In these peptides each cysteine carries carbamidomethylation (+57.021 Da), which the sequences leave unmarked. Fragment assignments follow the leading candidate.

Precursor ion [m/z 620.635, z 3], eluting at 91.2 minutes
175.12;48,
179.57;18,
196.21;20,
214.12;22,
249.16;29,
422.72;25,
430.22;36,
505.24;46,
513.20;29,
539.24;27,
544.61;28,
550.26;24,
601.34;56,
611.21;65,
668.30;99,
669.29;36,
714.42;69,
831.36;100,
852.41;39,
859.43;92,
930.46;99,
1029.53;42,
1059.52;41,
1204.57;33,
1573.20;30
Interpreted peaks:
175.12: y(1)+
505.24: y(4)+
668.30: y(5)+
831.36: y(6)+
859.43: b(7)+
430.22: b(7)++
930.46: b(8)+
1029.53: b(9)+
Sequence: RPETIFDAVYYDNTR
Probability: 0.99
Calculated mass: 1858.8850 Da | Matched intensity: 49% | Order taken from the database: R1-D7, D12-T14

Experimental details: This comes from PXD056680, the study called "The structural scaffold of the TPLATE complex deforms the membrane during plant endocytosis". Organism of origin: Arabidopsis thaliana. The proteins had been digested by trypsin.